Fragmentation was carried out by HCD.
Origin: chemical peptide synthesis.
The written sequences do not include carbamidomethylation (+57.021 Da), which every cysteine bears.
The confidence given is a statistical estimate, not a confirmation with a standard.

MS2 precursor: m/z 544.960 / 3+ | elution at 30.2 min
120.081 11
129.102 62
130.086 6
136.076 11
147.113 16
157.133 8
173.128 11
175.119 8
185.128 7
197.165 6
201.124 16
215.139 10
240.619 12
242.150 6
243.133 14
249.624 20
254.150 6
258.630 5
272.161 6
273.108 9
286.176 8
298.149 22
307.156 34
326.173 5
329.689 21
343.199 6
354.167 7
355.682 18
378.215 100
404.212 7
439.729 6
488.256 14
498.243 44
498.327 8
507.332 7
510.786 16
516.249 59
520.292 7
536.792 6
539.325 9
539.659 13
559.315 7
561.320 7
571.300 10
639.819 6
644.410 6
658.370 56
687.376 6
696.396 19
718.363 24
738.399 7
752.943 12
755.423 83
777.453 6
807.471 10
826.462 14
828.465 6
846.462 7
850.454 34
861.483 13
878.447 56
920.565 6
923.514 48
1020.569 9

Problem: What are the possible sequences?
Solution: RGQSSPPPAPPICLR - 99%

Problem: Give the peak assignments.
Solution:
- y6++, 378.22
- y6+, 755.42
- b5+, 516.25
- b9+, 878.45
- y5+, 658.37
- y8+, 923.51
- b5-H2O+, 498.24
- b6++, 307.16
- a9+, 850.45
- b6-H2O++, 298.15
- y5++, 329.69
- b5-H2O++, 249.62
- b7++, 355.68
- y9++, 510.79
- y7+, 826.46
- b10++, 488.26
- y9+, 1020.57
- y1+, 175.12
- y4+, 561.32
- b8++, 404.21
- y6-NH3+, 738.40
- y10++, 559.32
- b9++, 439.73
- b5++, 258.63